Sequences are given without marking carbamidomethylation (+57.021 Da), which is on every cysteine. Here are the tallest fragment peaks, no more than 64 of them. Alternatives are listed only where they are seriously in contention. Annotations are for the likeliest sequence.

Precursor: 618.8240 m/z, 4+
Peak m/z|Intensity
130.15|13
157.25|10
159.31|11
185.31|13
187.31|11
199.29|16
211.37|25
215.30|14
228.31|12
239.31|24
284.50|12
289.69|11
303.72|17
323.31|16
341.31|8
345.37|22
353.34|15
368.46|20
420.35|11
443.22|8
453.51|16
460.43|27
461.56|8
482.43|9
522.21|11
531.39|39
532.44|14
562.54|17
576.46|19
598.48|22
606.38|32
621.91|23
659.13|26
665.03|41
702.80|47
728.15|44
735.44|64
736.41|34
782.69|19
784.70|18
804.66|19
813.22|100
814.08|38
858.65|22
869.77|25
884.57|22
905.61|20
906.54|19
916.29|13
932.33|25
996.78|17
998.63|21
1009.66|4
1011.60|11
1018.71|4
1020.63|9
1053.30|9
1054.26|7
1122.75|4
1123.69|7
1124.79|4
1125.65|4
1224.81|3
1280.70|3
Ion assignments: y3+ (345.37), y4+ (460.43), y5+ (531.39), y8+ (858.65), y10++ (562.54), y11+ (1224.81), y13++ (728.15), y14++ (784.70), y15++ (813.22), y16++ (869.77), b4+ (323.31), b5+ (420.35), b6+ (606.38), b6++ (303.72), b7+ (735.44), b7++ (368.46), b9+ (905.61), b9++ (453.51), b10+ (1018.71), y1-H2O+ (157.25), y4-NH3+ (443.22), immonium W (159.31), y4+ 13C (461.56), y5+ 13C (532.44), b7+ 13C (736.41)
Sequence: HAGGPWELGLTETHQTLIAN(+0.98)GLR
Estimated confidence: near certain, 98%
Calculated monoisotopic mass: 2471.2557 Da
Precursor mass error: +4.5 ppm
Bond coverage: 13 of 22
Observed mass: 2471.267 Da
Order not shown by the fragments: H1-G4, T11-E12, H14-Q15, T16-I18, G21-R23

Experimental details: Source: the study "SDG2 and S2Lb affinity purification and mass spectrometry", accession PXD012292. Derived from Arabidopsis thaliana. Affinity purification-mass spectrometry was used to identify proteins interacting with the Arabidopsis histone H3K4 methyltransferase SDG2 and the COMPASS-like subunit S2Lb. Immunoprecipitates from myc-SDG2 and S2Lb-GFP expressing seedlings were compared with wild-type seedling controls across biological replicates. Sample details: material: seedlings; time: 10 days old. Proteolytic enzyme: trypsin. The mass spectrometer used for acquisition was Orbitrap Fusion. MS2 resolution: low (0.5 m/z tolerance).